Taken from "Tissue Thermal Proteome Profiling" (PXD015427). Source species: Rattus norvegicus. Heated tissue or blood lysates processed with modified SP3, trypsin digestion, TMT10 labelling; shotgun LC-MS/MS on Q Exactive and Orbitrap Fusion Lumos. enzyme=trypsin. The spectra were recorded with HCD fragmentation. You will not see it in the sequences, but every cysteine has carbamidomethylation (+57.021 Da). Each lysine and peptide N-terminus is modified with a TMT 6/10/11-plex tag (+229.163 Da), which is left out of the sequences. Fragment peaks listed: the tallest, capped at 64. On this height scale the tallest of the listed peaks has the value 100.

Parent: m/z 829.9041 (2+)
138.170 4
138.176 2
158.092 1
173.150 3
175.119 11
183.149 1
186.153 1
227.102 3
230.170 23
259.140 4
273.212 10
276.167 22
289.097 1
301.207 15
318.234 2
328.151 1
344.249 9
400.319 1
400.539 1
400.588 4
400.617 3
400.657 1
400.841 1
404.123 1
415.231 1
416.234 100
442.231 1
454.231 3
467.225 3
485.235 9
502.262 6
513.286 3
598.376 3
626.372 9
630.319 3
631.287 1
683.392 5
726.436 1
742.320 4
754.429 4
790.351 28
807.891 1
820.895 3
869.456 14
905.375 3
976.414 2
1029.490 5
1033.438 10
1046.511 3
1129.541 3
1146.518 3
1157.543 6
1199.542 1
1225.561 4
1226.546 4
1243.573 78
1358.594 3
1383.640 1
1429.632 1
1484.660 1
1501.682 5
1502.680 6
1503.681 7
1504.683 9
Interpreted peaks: y1 (175.119), y2 (276.167), y4 (502.262), y5 (630.319), y6 (790.351), y7 (905.375), y8 (976.414), y9 (1033.438), y10 (1146.518), y11 (1243.573), y12 (1358.594), b1 (301.207), b2 (416.234), b3 (513.286), b4 (626.372), b5 (683.392), b6 (754.429), b7 (869.456), b8 (1029.490), b9 (1157.543), b11 (1383.640), y1-NH3 (158.092), y2-NH3 (259.140), y4-NH3 (485.235), y11-H2O (1225.561), y11-NH3 (1226.546), a1 (273.212), a4 (598.376), a6 (726.436), p-H2O++ (820.895), int. PE (227.102), int. CQ (289.097), int. PET (328.151), int. DCQ (404.123), int. PLGAD (454.231), intact tag (230.170)
Best candidate: ADPLGADCQPETR (prob. 0.99)
Monoisotopic mass: 1657.7933 Da; Mass error: +0.2 ppm; Cleavages seen: 11 of 12; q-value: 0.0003; Protein: Heparan-alpha-glucosaminide N-acetyltransferase (Hgsnat, A0A8I5ZT54); Location: 249-261; Measured neutral mass: 1657.794 Da